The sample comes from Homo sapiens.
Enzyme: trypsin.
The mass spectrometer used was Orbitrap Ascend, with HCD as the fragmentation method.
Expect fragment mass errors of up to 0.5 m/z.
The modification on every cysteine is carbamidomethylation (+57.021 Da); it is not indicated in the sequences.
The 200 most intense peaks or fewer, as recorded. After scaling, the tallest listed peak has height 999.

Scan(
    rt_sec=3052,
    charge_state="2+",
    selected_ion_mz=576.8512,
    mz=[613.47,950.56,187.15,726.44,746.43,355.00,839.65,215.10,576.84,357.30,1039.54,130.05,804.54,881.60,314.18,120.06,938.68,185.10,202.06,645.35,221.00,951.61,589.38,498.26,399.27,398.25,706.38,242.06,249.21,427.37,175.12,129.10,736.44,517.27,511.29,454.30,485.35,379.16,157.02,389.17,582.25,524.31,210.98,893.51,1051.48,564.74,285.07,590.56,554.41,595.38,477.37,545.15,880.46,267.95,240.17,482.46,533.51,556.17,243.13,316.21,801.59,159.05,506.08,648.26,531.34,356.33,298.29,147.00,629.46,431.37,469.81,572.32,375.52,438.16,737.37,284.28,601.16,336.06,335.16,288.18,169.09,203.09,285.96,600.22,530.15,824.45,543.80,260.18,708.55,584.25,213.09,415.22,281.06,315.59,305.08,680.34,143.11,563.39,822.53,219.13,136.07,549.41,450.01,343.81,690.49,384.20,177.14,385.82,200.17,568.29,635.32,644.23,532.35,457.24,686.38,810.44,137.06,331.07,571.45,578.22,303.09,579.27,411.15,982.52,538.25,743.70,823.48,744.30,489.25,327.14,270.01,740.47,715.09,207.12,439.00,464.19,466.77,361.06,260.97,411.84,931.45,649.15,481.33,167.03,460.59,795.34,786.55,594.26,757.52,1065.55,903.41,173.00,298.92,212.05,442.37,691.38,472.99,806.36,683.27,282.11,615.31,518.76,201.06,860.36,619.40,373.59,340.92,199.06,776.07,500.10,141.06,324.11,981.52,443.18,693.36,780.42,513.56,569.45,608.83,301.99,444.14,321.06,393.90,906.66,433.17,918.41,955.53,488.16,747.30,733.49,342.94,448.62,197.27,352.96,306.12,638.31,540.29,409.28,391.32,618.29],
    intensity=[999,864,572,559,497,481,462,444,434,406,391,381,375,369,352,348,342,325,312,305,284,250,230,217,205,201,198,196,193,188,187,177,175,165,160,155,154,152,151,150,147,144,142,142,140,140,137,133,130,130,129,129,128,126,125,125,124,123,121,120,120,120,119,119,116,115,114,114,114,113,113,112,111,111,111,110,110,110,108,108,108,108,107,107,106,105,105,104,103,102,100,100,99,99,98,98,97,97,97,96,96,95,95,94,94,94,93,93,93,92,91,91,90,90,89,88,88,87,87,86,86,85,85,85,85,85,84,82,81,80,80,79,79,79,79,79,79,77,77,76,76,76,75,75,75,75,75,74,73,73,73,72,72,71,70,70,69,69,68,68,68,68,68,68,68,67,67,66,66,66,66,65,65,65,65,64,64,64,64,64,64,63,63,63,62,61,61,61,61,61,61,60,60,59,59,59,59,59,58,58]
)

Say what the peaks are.
ion	m/z
y1 +R(+10.01)	185.10
y2 +G	242.06
y4 +GV	398.25
y5 +S	485.35
y7 +GA	613.47
y8 +I	726.44
y9 +L	839.65
y10 +V	938.68
b2 +TL	215.10
b3 +V	314.18
b4 +L	427.37
b5 +I	540.29
b2-H2O	197.27
b4-H2O	409.28
b11-H2O	950.56
a2	187.15
a4	399.27
b11-H2O M+1	951.61

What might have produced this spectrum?
TLVLIGASGVGR(+10.01)
Est. probability: 99%

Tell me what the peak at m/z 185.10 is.
That peak, m/z 185.10, is y1: the last residue (R), charge 1+.

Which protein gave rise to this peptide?
55 kDa erythrocyte membrane protein (MPP1, Q00013), residues 284 to 295.

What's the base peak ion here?
The peak at m/z 613.47 is y7: the last 7 residues (GASGVGR), charge 1+.

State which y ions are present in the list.
y1, y2, y4, y5, y7, y8, y9 and y10.